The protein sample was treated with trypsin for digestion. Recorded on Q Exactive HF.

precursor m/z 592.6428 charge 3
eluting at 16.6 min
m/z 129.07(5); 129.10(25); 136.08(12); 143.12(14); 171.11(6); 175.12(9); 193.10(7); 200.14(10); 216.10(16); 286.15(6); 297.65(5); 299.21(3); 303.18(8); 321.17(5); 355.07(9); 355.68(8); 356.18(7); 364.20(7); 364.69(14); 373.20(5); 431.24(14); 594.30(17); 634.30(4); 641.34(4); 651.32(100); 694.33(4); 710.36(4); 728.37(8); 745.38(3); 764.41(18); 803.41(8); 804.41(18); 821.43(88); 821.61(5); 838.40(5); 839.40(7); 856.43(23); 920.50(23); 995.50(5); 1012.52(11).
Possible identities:
1) AKVNNNSQVGLGYQQR, firm
Theoretical neutral mass: 1774.9074 Da
Share of listed intensity explained: 85%
Bonds covered: 12 of 15
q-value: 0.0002
Measured neutral mass: 1774.907 Da
Residues the ladder does not order: A1-K2
Matched peaks:
y5 651.32
y7 821.43
y8 920.50
b8 856.43
y6 764.41
y7-NH3 804.41
y4 594.30
int SQ 216.10
y3 431.24
b7 2+ 364.69
int GL-CO 143.12
Y immonium 136.08
b10 1012.52
b2 200.14
y1 175.12
y2 303.18
b7-H2O 2+ 355.68
b7 728.37
b8-NH3 839.40
b7-NH3 2+ 356.18
int GL 171.11
y2-NH3 286.15
b6 2+ 321.17
y4 2+ 297.65
b10-NH3 995.50
b7-H2O 710.36
y5-NH3 634.30
b6 641.34
b3 299.21